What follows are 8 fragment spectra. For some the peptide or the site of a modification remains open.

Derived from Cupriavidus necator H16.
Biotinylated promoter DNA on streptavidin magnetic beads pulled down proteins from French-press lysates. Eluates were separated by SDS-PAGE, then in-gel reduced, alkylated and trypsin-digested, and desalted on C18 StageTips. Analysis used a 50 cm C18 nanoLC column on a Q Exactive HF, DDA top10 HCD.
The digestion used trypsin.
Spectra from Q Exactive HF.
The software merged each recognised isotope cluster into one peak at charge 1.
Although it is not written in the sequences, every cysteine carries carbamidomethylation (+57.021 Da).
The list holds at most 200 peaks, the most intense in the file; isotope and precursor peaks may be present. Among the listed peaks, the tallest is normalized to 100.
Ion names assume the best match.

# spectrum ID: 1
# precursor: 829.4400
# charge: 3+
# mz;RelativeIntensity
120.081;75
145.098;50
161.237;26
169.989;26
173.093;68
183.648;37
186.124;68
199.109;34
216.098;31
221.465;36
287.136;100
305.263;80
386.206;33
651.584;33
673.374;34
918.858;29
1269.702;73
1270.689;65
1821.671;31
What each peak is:
1269.70	y_11+
173.09	b_2+
287.14	b_3+
386.21	b_4+
145.10	a_2+
199.11	internal-PT
216.10	internal-NT
120.08	Imm-F
Candidate: TANVVLNTAFGEPTIAVDTHIFR
Estimated confidence: tentative
Neutral mass: 2485.298 Da

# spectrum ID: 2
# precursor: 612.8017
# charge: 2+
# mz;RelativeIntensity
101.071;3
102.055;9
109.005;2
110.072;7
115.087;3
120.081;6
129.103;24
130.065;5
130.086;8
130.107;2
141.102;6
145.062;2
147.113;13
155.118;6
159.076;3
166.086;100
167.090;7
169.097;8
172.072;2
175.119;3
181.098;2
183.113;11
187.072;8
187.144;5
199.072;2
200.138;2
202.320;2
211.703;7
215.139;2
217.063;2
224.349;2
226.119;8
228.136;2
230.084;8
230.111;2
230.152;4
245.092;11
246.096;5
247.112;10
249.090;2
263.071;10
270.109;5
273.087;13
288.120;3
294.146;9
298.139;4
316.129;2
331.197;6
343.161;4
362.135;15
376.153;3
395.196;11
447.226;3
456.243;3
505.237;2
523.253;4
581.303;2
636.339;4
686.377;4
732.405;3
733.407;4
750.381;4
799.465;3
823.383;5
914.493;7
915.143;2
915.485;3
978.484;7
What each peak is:
147.11	y_1+
294.15	y_2+
395.20	y_3+
523.25	y_4+
636.34	y_5+
750.38	y_6+
978.48	y_8+
247.11	b_2+
362.14	b_3+
129.10	y_1-H2O+
130.09	y_1-NH3+
230.15	y_2-CH4SO+
331.20	y_3-CH4SO+
505.24	y_4-H2O+
799.47	y_7-CH4SO+
914.49	y_8-CH4SO+
183.11	b_2-CH4SO+
298.14	b_3-CH4SO+
101.07	Imm-Q
130.11	y_1-H2O+ isotope
Candidate: VM[+15.9949]DLNLQTM[+15.9949]K
Estimated confidence: firm
Matched intensity: 33%; Backbone bonds with an ion: 8 of 9; Neutral mass: 1223.589 Da; Residues the ladder does not order: V1-M2

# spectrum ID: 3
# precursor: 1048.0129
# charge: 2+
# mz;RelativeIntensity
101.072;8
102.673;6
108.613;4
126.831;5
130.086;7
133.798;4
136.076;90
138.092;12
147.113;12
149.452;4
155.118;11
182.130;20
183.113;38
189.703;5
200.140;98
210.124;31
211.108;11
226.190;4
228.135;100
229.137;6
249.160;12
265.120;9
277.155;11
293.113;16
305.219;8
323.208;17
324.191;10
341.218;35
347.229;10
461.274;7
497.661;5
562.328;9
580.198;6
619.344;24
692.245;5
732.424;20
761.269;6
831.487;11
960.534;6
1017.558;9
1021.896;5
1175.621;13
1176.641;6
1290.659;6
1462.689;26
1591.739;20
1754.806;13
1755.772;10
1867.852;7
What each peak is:
147.11	y_1+
347.23	y_3+
461.27	y_4+
562.33	y_5+
619.34	y_6+
732.42	y_7+
831.49	y_8+
960.53	y_9+
1017.56	y_10+
1175.62	y_12+
1290.66	y_13+
1462.69	y_15+
1591.74	y_16+
1754.81	y_17+
228.14	b_2+
341.22	b_3+
130.09	y_1-NH3+
210.12	b_2-H2O+
211.11	b_2-NH3+
323.21	b_3-H2O+
324.19	b_3-NH3+
101.07	a_1+
200.14	a_2+
249.16	internal-IY-CO
265.12	internal-YE-CO
277.16	internal-IY
293.11	internal-YE
136.08	Imm-Y
229.14	b_2+ isotope
Candidate: QVIYEGDDGTGEVLGTNSIK
Estimated confidence: firm
Matched intensity: 79%; Backbone bonds with an ion: 15 of 19; Neutral mass: 2094.011 Da; Residues the ladder does not order: Q1-V2, G6-D7, G9-T10, S18-I19

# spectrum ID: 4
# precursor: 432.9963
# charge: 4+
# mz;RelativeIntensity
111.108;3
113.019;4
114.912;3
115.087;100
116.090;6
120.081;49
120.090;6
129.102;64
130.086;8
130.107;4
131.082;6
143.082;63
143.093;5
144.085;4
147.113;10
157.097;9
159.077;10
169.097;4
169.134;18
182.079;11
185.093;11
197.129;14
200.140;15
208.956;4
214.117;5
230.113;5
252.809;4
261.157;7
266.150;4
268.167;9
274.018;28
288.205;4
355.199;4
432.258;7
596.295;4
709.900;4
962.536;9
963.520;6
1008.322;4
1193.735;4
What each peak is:
147.11	y_1+
261.16	y_2+
131.08	y_2++
962.54	y_8+
143.08	b_2+
214.12	b_3+
129.10	y_1-H2O+
130.09	y_1-NH3+
115.09	a_2+
157.10	internal-SP-CO
159.08	internal-AS
169.13	internal-PV-CO
185.09	internal-SP
197.13	internal-PV
200.14	internal-AK
230.11	internal-AAS
268.17	internal-PVA
355.20	internal-ASPV
120.08	Imm-F
116.09	a_2+ isotope
130.11	y_1-H2O+ isotope
144.09	b_2+ isotope
Candidate: AAAASPVAKPLKDTFNK
Estimated confidence: good
Matched intensity: 80%; Backbone bonds with an ion: 5 of 16; Neutral mass: 1727.956 Da; Residues the ladder does not order: A4-K9, P10-F15

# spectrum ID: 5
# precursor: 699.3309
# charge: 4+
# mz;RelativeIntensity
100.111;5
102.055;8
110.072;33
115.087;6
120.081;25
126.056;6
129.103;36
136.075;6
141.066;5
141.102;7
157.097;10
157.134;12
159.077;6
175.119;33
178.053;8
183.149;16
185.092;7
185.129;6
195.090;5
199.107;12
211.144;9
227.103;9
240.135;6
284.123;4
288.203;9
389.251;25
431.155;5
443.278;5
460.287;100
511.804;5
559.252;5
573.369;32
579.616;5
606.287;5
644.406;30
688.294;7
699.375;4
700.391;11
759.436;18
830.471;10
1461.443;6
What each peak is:
175.12	y_1+
288.20	y_2+
389.25	y_3+
460.29	y_4+
573.37	y_5+
644.41	y_6+
759.44	y_7+
830.47	y_8+
211.14	b_2+
183.15	a_2+
157.10	internal-PS-CO
157.13	internal-AI-CO
185.09	internal-PS
185.13	internal-AI
199.11	internal-PE-CO
227.10	internal-PE
284.12	internal-PEG
102.06	Imm-E
110.07	Imm-H
Candidate: LPEGMKEPSPPM[+15.9949]GHEDTDADAIATIR
Estimated confidence: tentative
Next best: LPEGM[+15.9949]KEPSPPMGHEDTDADAIATIR [tentative]
Localization is not certain.
Neutral mass: 2793.294 Da

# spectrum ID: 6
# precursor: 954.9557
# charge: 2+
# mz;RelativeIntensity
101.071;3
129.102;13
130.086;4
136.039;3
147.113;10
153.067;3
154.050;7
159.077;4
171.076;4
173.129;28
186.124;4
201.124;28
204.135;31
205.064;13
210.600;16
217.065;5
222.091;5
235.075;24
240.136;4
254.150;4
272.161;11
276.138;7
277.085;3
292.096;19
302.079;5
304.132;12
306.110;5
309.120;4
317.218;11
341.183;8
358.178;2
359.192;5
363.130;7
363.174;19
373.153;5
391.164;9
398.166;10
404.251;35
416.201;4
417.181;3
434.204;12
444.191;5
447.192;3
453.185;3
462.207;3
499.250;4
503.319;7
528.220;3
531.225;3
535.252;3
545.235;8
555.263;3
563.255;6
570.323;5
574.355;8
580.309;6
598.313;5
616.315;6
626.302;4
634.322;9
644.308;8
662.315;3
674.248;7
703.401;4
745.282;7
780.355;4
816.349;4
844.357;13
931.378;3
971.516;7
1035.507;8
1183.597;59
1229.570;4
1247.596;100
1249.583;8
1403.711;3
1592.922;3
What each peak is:
147.11	y_1+
204.14	y_2+
317.22	y_3+
404.25	y_4+
503.32	y_5+
574.36	y_6+
703.40	y_7+
1035.51	y_10+
1247.60	y_12+
201.12	b_2+
272.16	b_3+
359.19	b_4+
563.26	b_6+
662.32	b_7+
129.10	y_1-H2O+
130.09	y_1-NH3+
186.12	y_2-H2O+
971.52	y_10-CH4SO+
1183.60	y_12-CH4SO+
1229.57	y_12-H2O+
254.15	b_3-H2O+
341.18	b_4-H2O+
499.25	b_6-CH4SO+
545.24	b_6-H2O+
644.31	b_7-H2O+
173.13	a_2+
535.25	a_6+
634.32	a_7+
159.08	internal-AS
205.06	internal-M[+15.9949]G
217.07	internal-SM[+15.9949]-H2O
235.08	internal-SM[+15.9949]
277.09	internal-M[+15.9949]E
292.10	internal-SM[+15.9949]G
304.13	internal-M[+15.9949]GV
306.11	internal-ASM[+15.9949]
391.16	internal-SM[+15.9949]GV
398.17	internal-PDGQ
447.19	internal-M[+15.9949]EAV
674.25	internal-PDGQM[+15.9949]E
101.07	Imm-Q
Candidate: SLASM[+15.9949]GVPDGQM[+15.9949]EAVSLGK
Estimated confidence: firm
Matched intensity: 73%; Backbone bonds with an ion: 13 of 18; Neutral mass: 1907.897 Da; Residues the ladder does not order: S1-L2, M5-G6, P8-D9, G10-M12

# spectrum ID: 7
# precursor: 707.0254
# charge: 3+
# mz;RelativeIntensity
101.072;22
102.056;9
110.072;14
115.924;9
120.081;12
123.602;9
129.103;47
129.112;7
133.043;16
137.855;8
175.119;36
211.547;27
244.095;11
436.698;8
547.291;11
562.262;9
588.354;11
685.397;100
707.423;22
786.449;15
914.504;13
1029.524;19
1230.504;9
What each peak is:
175.12	y_1+
588.35	y_5+
685.40	y_6+
786.45	y_7+
914.50	y_8+
1029.52	y_9+
547.29	b_5+
244.10	internal-QD
101.07	Imm-Q
102.06	Imm-E
120.08	Imm-F
129.11	Imm-R
133.04	Imm-C(cam)
Candidate: KAFEALCAAQDQTPSQVVR
Estimated confidence: good
Matched intensity: 64%; Backbone bonds with an ion: 7 of 18; Neutral mass: 2118.054 Da; Residues the ladder does not order: K1-A5, L6-Q10, S15-V18

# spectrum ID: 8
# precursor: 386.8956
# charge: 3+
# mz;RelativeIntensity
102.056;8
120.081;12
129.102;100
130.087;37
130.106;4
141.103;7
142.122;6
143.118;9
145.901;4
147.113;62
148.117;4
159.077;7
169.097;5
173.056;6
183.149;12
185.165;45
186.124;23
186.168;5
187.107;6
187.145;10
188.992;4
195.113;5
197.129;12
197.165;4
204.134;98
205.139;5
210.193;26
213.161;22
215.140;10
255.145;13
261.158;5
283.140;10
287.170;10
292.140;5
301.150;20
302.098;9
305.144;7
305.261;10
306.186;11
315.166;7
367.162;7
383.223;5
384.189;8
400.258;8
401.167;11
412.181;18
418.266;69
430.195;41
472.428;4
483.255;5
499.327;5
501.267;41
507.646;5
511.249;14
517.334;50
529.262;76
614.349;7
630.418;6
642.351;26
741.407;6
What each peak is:
147.11	y_1+
204.13	y_2+
418.27	y_4+
517.33	y_5+
630.42	y_6+
186.12	b_2+
301.15	b_3+
430.20	b_4+
529.26	b_5+
642.35	b_6+
129.10	y_1-H2O+
130.09	y_1-NH3+
187.11	y_2-NH3+
287.17	y_3-H2O+
400.26	y_4-H2O+
499.33	y_5-H2O+
169.10	b_2-NH3+
283.14	b_3-H2O+
412.18	b_4-H2O+
511.25	b_5-H2O+
501.27	a_5+
614.35	a_6+
159.08	internal-TG
173.06	internal-GD
185.17	internal-VI-CO
187.15	internal-LT-CO
197.13	internal-LT-H2O
213.16	internal-VI
215.14	internal-LT
302.10	internal-GDE
401.17	internal-GDEV
102.06	Imm-E
130.11	y_1-H2O+ isotope
148.12	y_1+ isotope
186.17	internal-VI-CO isotope
205.14	y_2+ isotope
Candidate: KGDEVIVLTGK
Estimated confidence: firm
Matched intensity: 83%; Backbone bonds with an ion: 8 of 10; Neutral mass: 1157.665 Da; Residues the ladder does not order: K1-G2, L8-T9